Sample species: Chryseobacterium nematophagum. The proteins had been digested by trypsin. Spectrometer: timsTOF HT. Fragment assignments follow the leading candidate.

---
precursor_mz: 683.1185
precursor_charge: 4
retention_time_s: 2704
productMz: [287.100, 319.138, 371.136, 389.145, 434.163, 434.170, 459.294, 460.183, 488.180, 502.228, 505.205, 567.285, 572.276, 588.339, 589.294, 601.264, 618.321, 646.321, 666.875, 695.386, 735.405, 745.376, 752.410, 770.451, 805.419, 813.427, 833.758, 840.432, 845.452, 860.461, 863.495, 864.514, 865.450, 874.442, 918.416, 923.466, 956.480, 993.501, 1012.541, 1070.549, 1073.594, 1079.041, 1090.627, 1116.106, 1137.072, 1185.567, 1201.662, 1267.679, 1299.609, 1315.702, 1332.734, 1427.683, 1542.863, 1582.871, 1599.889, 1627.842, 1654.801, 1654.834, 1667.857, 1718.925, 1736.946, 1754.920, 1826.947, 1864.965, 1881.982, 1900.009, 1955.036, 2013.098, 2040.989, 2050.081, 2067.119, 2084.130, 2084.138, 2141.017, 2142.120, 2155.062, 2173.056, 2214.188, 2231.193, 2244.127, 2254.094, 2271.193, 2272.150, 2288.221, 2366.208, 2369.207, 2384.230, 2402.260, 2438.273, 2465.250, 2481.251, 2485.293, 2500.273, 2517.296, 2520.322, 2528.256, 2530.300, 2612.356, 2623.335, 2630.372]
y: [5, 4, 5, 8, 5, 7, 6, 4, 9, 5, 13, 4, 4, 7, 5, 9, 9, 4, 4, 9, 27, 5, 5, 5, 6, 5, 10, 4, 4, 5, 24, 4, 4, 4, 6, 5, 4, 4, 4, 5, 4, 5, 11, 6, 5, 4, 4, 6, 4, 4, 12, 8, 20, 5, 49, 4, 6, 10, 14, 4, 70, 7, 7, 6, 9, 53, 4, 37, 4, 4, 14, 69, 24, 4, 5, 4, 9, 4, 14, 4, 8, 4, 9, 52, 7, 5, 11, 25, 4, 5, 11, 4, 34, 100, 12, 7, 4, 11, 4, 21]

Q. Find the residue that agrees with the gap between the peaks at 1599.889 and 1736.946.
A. For a gap of 137.057, the match is histidine (H), with residue mass 137.059.

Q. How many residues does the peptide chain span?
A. A total of 24 residues.

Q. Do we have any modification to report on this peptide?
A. None.

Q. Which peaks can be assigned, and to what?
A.
459.294 → y4
588.339 → y5 +E
735.405 → y6 +F
863.495 → y7 +K
1090.627 → y9 +NL
1332.734 → y11 +NQ
666.875 → y11^2+
1542.863 → y13 +PI
1599.889 → y14 +G
1736.946 → y15 +H
1900.009 → y16 +Y
2013.098 → y17 +I
2084.130 → y18 +A
695.386 → y18^3+
2231.193 → y19 +F
1116.106 → y19^2+
2288.221 → y20 +G
2402.260 → y21 +N
2517.296 → y22 +D
2630.372 → y23 +I
1315.702 → y23^2+
646.321 → b6
993.501 → b9 +AIY
2142.120 → b19
1073.594 → y9-17
1201.662 → y10-17
1582.871 → y14-17
1718.925 → y15-18
860.461 → y15-17^2+
1881.982 → y16-18
2067.119 → y18-17
2214.188 → y19-17
2384.230 → y21-18
2500.273 → y22-17
2612.356 → y23-18
618.321 → a6
287.100 → internal DNG
319.138 → internal NGF
434.170 → internal DNGF
567.285 → internal PINQN

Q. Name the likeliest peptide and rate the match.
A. VIDNGFAIYHGPINQNLKFENVVK (99%)

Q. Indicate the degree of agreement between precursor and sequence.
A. Compared with the calculated m/z (683.1157), the error amounts to +4.1 ppm.

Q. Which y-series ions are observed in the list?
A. y4, y5, y6, y7, y9, y11, y13, y14, y15, y16, y17, y18, y19, y20, y21, y22 and y23.